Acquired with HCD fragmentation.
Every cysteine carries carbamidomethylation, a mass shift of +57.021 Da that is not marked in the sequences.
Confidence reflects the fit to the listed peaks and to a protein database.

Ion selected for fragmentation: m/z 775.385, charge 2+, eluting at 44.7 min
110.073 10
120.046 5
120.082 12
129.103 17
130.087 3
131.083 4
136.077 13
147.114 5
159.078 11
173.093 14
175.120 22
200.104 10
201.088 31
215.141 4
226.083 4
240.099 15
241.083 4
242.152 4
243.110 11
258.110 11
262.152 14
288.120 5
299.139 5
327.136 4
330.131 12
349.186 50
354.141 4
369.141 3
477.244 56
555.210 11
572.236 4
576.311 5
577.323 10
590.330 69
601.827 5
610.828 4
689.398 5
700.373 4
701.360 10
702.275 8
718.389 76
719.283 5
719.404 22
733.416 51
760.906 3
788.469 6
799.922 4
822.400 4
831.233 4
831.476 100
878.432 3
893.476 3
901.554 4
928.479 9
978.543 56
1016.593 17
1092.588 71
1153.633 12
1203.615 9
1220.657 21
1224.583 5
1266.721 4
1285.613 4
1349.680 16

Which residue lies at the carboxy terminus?
That is arginine (R).

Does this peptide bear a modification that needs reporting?
Modifications to report: none.

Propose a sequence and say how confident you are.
{"AEEQNFLQLQSSR": "firm"}

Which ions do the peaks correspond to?
175.120 -> y1 | 262.152 -> y2 | 349.186 -> y3 | 477.244 -> y4 | 590.330 -> y5 | 718.389 -> y6 | 831.476 -> y7 | 978.543 -> y8 | 1092.588 -> y9 | 1220.657 -> y10 | 610.828 -> y10(2+) | 1349.680 -> y11 | 201.088 -> b2 | 330.131 -> b3 | 572.236 -> b5 | 700.373 -> y6-H2O | 701.360 -> y6-NH3 | 1203.615 -> y10-NH3 | 601.827 -> y10-H2O(2+) | 555.210 -> b5-NH3 | 702.275 -> b6-NH3 | 173.093 -> a2 | 240.099 -> internal-EQ-H2O | 242.152 -> internal-LQ | 243.110 -> internal-QN | 258.110 -> internal-EQ | 120.082 -> imm F

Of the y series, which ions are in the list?
y1, y2, y3, y4, y5, y6, y7, y8, y9, y10 and y11.

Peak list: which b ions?
b2, b3 and b5.

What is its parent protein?
CD209 antigen (CD209, Q9NNX6), residues 297 to 309.

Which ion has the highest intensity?
The signal at m/z 831.476 corresponds to y7, namely the last 7 residues (LQLQSSR), charge 1+.